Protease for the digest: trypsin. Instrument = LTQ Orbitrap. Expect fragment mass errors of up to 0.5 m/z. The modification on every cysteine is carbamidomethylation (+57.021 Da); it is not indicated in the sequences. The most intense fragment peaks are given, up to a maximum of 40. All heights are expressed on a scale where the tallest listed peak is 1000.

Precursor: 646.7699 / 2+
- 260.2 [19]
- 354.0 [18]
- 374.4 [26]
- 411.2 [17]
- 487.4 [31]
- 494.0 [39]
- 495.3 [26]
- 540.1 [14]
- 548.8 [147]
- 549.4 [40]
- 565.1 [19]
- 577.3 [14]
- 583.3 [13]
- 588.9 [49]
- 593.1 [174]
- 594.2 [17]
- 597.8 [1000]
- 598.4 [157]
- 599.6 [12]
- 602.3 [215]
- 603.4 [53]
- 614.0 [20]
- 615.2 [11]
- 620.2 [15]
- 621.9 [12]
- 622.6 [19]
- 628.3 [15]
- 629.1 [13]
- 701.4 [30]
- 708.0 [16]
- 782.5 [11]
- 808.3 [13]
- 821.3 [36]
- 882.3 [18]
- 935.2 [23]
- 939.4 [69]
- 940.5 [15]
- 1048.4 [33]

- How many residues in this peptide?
  10 amino acid residues.

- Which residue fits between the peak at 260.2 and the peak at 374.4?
  Spacing 114.2 -> asparagine (N), residue mass 114.0.

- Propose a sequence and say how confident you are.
  S[+79.9663]WGT[+79.9663]VDLNLK (prob. 99%)

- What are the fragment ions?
  260.2 -> y2, 374.4 -> y3, 487.4 -> y4, 602.3 -> y5, 701.4 -> y6, 939.4 -> y8, 494.0 -> b4-H3PO4, 593.1 -> b5-H3PO4, 821.3 -> b7-H3PO4, 935.2 -> b8-H3PO4, 1048.4 -> b9-H3PO4, 597.8 -> precursor-H3PO4 2+, 594.2 -> b5-H3PO4 M+1, 603.4 -> y5 M+1, 940.5 -> y8 M+1

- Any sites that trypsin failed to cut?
  It has none.

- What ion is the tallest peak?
  The ion precursor-H3PO4 2+ accounts for m/z 597.8: the whole peptide after loss of phosphoric acid.